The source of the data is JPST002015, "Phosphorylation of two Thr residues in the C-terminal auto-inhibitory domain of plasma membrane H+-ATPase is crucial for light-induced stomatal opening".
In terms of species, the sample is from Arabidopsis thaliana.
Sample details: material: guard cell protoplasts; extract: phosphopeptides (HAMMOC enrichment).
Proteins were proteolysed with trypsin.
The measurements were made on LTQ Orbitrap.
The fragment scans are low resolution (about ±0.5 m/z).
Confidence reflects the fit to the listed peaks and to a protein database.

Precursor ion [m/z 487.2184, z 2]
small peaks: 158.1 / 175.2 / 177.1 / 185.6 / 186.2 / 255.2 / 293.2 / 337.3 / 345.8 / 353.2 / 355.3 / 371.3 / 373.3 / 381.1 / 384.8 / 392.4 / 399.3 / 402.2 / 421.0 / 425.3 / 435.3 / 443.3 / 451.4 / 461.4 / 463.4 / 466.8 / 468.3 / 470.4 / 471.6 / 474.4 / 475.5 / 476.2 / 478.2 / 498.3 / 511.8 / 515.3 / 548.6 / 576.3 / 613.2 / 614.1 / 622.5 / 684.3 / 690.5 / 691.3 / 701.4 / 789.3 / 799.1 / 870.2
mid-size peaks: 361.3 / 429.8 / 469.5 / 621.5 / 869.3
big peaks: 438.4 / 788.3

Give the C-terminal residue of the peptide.
Arginine (R)

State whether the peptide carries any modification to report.
Yes, the peptide bears phosphorylation on S3.

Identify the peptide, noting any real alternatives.
NAS[Phospho]FLWR, 99%

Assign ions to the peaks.
175.2 → y1+
361.3 → y2+
474.4 → y3+
621.5 → y4+
788.3 → y5+
186.2 → b2+
353.2 → b3+
613.2 → b5+
690.5 → y5-H3PO4+
255.2 → b3-H3PO4+
402.2 → b4-H3PO4+
515.3 → b5-H3PO4+
701.4 → b6-H3PO4+
438.4 → precursor-H3PO4++
475.5 → y3+ M+1
614.1 → b5+ M+1
622.5 → y4+ M+1
691.3 → y5-H3PO4+ M+1
789.3 → y5+ M+1

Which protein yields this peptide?
E3 ubiquitin-protein ligase ATL6 (ATL6, Q8RXX9), residues 355 to 361 (shared; other genes: 1).

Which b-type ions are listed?
b2, b3 and b5.

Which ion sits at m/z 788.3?
Peak at m/z 788.3, assigned y5+: the last 5 residues (SFLWR), charge 1+.

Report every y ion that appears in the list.
y1, y2, y3, y4 and y5.